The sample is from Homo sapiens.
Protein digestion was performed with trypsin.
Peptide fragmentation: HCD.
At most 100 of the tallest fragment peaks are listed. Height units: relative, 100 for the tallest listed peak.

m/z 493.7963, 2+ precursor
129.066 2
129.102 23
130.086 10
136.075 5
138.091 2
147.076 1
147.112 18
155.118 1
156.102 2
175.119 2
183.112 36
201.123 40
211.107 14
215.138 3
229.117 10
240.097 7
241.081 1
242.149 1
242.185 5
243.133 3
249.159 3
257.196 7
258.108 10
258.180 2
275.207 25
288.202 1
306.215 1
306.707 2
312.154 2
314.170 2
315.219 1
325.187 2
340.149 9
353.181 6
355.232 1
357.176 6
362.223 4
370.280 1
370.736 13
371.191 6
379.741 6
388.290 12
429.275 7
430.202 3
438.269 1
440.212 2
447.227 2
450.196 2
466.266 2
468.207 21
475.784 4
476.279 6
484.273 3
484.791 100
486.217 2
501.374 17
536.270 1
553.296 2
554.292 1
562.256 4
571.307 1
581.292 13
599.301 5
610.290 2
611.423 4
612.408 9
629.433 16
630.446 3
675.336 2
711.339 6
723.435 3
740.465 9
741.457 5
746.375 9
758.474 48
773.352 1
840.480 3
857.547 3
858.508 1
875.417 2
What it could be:
#1 EVEQLIKK (confidence 0.99)
PTMs: none
Formula: C44H79N11O14
Calculated monoisotopic mass: 985.5808 Da
Precursor mass error: -2.8 ppm
Explained intensity: 78%
Bonds covered: 7 of 7
From protein: Proteasome subunit alpha type-4 (PSMA4, P25789)
Position in protein: 232-239
Organism: Homo sapiens
Order not shown by the fragments: none
What each peak is: 129.102 y1-H2O, 130.086 y1-NH3, 147.112 y1, 201.123 a2, 211.107 b2-H2O, 229.117 b2, 240.097 int(EQ-H2O), 242.149 int(QL), 242.185 int(IK), 257.196 y2-H2O, 258.108 int(EQ), 258.180 y2-NH3, 275.207 y2, 306.707 y5-NH3++, 315.219 y5++, 340.149 b3-H2O, 353.181 int(EQL-H2O), 355.232 int(QLI), 357.176 int(VEQ), 370.280 y3-H2O, 370.736 y6-H2O++, 371.191 int(EQL), 379.741 y6++, 388.290 y3, 429.275 y7++, 468.207 b4-H2O, 484.273 int(EQLI), 484.791 precursor-H2O++, 486.217 b4, 501.374 y4, 571.307 a5, 581.292 b5-H2O, 599.301 b5, 612.408 y5-NH3, 629.433 y5, 740.465 y6-H2O, 758.474 y6, 840.480 b7, 857.547 y7